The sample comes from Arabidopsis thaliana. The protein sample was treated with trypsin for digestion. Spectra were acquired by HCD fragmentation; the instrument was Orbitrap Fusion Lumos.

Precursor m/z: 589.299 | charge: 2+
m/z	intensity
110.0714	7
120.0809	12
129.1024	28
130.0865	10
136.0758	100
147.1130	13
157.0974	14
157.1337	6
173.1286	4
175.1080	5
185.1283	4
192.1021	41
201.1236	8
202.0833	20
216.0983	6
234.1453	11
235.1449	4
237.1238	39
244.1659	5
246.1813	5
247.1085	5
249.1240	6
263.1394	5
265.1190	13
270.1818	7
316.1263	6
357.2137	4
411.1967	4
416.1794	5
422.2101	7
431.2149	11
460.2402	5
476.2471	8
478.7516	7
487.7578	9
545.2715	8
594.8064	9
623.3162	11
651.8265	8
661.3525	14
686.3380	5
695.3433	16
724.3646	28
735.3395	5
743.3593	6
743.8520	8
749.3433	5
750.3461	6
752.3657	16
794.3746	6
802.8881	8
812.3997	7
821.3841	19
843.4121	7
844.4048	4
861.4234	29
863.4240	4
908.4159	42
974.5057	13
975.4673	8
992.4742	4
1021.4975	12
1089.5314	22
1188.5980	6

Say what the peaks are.
129.1024 [a2]; 130.0865 [y1-NH3]; 147.1130 [y1]; 157.0974 [b2]; 246.1813 [y2]; 270.1818 [b3]; 357.2137 [b4]; 411.1967 [y7(2+)]; 416.1794 [int ASQE]; 661.3525 [y6]; 821.3841 [y7]; 908.4159 [y8]; 1021.4975 [y9]

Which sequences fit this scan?
GVLSC[+57.0215]ASQEVK
Probability: 99%

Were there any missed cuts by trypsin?
No.

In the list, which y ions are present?
y1, y2, y6, y7, y8 and y9.

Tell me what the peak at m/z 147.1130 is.
The ion y1 accounts for m/z 147.1130: the last residue (K), charge 1+.

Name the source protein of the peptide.
Eukaryotic translation initiation factor 3 subunit A (TIF3A1, Q9LD55), residues 385 to 395; it is shared, with other genes numbering 3.